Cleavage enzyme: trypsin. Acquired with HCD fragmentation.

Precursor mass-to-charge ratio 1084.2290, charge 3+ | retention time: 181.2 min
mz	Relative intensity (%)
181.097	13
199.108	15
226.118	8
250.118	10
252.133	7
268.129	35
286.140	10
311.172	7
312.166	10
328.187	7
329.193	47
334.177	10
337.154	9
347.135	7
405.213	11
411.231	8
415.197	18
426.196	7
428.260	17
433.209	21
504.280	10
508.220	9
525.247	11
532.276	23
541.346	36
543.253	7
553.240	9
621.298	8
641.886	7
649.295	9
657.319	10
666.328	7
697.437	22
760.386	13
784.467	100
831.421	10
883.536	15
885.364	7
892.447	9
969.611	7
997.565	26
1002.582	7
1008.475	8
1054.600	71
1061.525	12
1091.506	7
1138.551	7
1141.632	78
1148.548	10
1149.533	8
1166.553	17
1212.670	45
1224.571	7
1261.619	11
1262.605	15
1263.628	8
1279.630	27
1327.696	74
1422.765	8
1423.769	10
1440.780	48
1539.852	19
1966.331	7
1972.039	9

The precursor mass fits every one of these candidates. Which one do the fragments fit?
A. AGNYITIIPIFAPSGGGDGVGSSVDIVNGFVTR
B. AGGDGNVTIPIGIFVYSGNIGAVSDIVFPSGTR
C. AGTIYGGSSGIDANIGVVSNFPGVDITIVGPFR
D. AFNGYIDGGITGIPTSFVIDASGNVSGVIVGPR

AFNGYIDGGITGIPTSFVIDASGNVSGVIVGPR, candidate D.

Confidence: 0.99
Peak assignments: internal PT-H2O at 181.097 | internal PT at 199.108 | internal IDG at 286.140 | y(3)-NH3 at 312.166 | internal VID at 328.187 | y(3) at 329.193 | internal GYI at 334.177 | y(4)-NH3 at 411.231 | y(4) at 428.260 | internal PTSF at 433.209 | a(5) at 525.247 | internal PTSFV at 532.276 | y(5) at 541.346 | b(5) at 553.240 | b(6)-NH3 at 649.295 | b(6) at 666.328 | y(7) at 697.437 | y(8) at 784.467 | y(9) at 883.536 | b(10) at 1008.475 | y(11) at 1054.600 | b(11)-H2O at 1091.506 | a(12) at 1138.551 | y(12) at 1141.632 | b(12) at 1166.553 | y(13) at 1212.670 | b(13)-H2O at 1261.619 | b(13)-NH3 at 1262.605 | b(13) at 1279.630 | y(14) at 1327.696 | y(15)-H2O at 1422.765 | y(15)-H2O+i at 1423.769 | y(15) at 1440.780 | y(16) at 1539.852 | y(20) at 1972.039